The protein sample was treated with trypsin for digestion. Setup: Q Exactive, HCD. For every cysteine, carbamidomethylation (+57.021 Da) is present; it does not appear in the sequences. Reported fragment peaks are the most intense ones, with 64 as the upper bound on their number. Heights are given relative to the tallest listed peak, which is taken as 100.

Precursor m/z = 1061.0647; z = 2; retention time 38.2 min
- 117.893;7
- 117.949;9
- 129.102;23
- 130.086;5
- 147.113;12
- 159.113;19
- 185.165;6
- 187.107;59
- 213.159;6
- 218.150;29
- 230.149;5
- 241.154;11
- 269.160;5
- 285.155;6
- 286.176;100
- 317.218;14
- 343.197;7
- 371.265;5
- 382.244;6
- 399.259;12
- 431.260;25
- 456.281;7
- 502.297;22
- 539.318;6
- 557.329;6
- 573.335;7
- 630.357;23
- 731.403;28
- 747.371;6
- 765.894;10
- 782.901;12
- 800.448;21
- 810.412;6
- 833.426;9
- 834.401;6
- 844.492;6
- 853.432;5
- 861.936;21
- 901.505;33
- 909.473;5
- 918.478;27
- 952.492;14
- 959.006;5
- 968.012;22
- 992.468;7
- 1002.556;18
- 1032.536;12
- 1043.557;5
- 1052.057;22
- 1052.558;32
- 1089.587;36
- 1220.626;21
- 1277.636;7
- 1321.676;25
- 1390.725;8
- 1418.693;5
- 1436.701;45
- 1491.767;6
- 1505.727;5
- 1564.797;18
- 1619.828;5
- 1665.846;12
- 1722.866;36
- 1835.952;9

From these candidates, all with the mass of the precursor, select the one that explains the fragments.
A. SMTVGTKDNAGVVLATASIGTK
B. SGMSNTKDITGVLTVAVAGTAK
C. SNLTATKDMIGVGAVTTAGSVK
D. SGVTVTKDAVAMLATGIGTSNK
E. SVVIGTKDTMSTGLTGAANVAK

The answer is E, SVVIGTKDTMSTGLTGAANVAK. b and y ions matched in the spectrum: 2 for A, 3 for B, 1 for C, 1 for D and 37 for E.

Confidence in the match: 99%
Ion assignments: {"y1-H2O": 129.102, "y1-NH3": 130.086, "y1": 147.113, "a2": 159.113, "int VI-CO": 185.165, "b2": 187.107, "int VI": 213.159, "y2": 218.150, "int TK": 230.149, "int ANV": 285.155, "b3": 286.176, "y3": 317.218, "int LTGA": 343.197, "a4": 371.265, "b4": 399.259, "y4": 431.260, "b5": 456.281, "y5": 502.297, "b6-H2O": 539.318, "b6": 557.329, "y6": 573.335, "y7": 630.357, "y8": 731.403, "b16-H2O^2": 765.894, "y16^2": 782.901, "b8": 800.448, "b17^2": 810.412, "y17^2": 833.426, "y9": 844.492, "y18-NH3^2": 853.432, "y18^2": 861.936, "b9": 901.505, "y19-H2O^2": 909.473, "y19^2": 918.478, "b20^2": 952.492, "y20-H2O^2": 959.006, "y20^2": 968.012, "y11": 1002.556, "b10": 1032.536, "p-H2O^2": 1052.057, "p-NH3^2": 1052.558, "y12": 1089.587, "b12": 1220.626, "b13": 1277.636, "y14": 1321.676, "b14": 1390.725, "y15-H2O": 1418.693, "y15": 1436.701, "b15": 1491.767, "y16": 1564.797, "b17": 1619.828, "y17": 1665.846, "y18": 1722.866, "y19": 1835.952}